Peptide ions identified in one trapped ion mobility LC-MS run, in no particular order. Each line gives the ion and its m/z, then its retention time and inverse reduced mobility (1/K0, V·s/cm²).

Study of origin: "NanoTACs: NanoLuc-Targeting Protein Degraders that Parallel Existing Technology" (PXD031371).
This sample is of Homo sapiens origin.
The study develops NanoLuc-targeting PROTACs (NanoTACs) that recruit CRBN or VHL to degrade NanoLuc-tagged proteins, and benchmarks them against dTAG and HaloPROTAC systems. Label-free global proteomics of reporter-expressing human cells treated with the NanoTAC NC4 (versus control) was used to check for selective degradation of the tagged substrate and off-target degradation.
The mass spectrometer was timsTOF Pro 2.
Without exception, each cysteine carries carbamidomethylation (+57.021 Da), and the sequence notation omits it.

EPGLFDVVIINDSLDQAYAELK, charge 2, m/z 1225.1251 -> 1/K0 1.272, RT 115.3 min
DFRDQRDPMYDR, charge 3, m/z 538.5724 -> 1/K0 0.783, RT 45.8 min
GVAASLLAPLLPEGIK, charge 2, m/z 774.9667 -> 1/K0 1.048, RT 105.8 min
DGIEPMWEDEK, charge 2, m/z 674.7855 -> 1/K0 0.924, RT 73.9 min
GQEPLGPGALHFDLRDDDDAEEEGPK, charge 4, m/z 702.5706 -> 1/K0 0.910, RT 82.8 min
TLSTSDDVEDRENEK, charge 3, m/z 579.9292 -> 1/K0 0.826, RT 37.0 min
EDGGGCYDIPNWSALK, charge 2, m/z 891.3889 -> 1/K0 1.069, RT 90.2 min
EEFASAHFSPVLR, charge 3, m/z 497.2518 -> 1/K0 0.812, RT 69.7 min
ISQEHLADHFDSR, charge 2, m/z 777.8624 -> 1/K0 1.022, RT 42.5 min
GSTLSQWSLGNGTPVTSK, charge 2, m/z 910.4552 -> 1/K0 1.093, RT 77.1 min
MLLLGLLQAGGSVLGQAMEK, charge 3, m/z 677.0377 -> 1/K0 0.967, RT 116.3 min
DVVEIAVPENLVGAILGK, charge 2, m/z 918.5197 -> 1/K0 1.122, RT 114.5 min
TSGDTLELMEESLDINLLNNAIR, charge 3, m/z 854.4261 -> 1/K0 1.039, RT 114.5 min
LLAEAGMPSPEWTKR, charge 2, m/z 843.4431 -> 1/K0 1.065, RT 70.3 min
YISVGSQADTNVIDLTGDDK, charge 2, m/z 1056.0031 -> 1/K0 1.171, RT 86.3 min
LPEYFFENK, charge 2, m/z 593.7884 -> 1/K0 0.898, RT 78.0 min
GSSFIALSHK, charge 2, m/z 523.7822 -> 1/K0 0.859, RT 43.3 min
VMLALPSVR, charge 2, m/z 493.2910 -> 1/K0 0.833, RT 78.7 min
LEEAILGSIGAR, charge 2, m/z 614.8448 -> 1/K0 0.907, RT 77.8 min
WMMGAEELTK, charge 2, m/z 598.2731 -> 1/K0 0.881, RT 72.9 min
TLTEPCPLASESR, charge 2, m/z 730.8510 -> 1/K0 0.957, RT 56.9 min
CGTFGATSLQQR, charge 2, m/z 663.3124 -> 1/K0 0.935, RT 48.3 min
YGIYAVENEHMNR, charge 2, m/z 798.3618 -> 1/K0 1.039, RT 55.1 min
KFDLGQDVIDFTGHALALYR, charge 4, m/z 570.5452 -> 1/K0 0.827, RT 108.9 min
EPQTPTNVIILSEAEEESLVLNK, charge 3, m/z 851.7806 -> 1/K0 1.050, RT 106.5 min
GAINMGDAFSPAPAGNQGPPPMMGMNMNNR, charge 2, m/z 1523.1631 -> 1/K0 1.388, RT 95.6 min
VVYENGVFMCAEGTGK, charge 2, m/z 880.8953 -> 1/K0 1.053, RT 71.5 min
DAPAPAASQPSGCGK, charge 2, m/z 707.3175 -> 1/K0 0.923, RT 33.5 min
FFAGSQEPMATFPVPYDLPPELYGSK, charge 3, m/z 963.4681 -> 1/K0 1.001, RT 109.6 min
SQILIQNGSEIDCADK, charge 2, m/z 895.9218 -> 1/K0 1.072, RT 63.1 min
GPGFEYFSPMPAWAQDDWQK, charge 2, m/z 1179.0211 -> 1/K0 1.244, RT 105.7 min
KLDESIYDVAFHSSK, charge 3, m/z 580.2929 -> 1/K0 0.848, RT 69.3 min
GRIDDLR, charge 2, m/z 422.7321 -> 1/K0 0.762, RT 15.6 min
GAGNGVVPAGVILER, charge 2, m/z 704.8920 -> 1/K0 0.959, RT 74.8 min
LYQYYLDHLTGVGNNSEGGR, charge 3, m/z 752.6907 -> 1/K0 0.897, RT 81.7 min
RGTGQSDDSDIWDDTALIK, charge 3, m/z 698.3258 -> 1/K0 0.849, RT 82.3 min
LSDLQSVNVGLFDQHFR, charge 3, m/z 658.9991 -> 1/K0 0.909, RT 92.0 min
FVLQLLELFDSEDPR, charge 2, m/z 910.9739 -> 1/K0 1.107, RT 116.0 min
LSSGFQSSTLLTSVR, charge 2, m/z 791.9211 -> 1/K0 1.055, RT 80.3 min
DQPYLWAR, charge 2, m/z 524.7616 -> 1/K0 0.832, RT 68.3 min
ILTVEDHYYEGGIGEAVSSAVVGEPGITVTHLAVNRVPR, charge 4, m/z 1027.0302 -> 1/K0 1.105, RT 98.9 min
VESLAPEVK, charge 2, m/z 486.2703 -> 1/K0 0.799, RT 74.5 min
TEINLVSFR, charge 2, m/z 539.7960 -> 1/K0 0.859, RT 76.5 min
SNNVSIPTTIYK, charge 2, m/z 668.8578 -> 1/K0 0.939, RT 66.5 min
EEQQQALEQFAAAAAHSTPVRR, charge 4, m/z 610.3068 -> 1/K0 0.844, RT 78.6 min
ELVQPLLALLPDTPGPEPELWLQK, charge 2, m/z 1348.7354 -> 1/K0 1.364, RT 115.9 min
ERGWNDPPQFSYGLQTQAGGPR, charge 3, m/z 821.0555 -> 1/K0 0.926, RT 78.7 min
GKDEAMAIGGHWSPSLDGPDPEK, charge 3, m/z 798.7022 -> 1/K0 0.918, RT 71.8 min
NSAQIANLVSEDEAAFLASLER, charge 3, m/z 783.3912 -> 1/K0 0.993, RT 113.9 min
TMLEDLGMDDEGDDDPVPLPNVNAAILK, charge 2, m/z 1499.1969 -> 1/K0 1.392, RT 109.2 min
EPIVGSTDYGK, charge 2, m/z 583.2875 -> 1/K0 0.892, RT 47.2 min
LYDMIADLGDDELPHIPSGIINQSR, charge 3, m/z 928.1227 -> 1/K0 0.963, RT 106.5 min
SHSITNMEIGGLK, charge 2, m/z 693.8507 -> 1/K0 0.961, RT 57.7 min
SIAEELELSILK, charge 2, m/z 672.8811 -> 1/K0 0.992, RT 102.3 min
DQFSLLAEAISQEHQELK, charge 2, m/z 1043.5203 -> 1/K0 1.270, RT 99.9 min
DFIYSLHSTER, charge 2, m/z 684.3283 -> 1/K0 0.968, RT 62.9 min
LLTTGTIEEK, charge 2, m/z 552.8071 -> 1/K0 0.880, RT 49.5 min
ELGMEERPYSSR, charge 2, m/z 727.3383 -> 1/K0 0.995, RT 44.6 min
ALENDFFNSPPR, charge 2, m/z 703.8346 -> 1/K0 0.958, RT 74.8 min
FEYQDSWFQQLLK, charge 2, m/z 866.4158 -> 1/K0 1.097, RT 106.9 min
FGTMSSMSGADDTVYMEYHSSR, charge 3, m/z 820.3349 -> 1/K0 1.007, RT 77.0 min
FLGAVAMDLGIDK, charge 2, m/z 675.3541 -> 1/K0 0.962, RT 95.5 min
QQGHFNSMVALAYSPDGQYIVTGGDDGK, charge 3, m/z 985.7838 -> 1/K0 1.001, RT 90.5 min
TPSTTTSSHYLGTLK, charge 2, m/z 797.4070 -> 1/K0 1.050, RT 47.9 min
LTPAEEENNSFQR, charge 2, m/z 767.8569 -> 1/K0 0.986, RT 47.0 min
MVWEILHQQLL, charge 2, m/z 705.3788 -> 1/K0 0.966, RT 104.6 min
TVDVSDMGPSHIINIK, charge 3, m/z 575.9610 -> 1/K0 0.829, RT 79.3 min
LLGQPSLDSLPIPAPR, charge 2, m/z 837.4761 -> 1/K0 1.046, RT 96.8 min
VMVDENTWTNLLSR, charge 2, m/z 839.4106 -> 1/K0 1.049, RT 96.8 min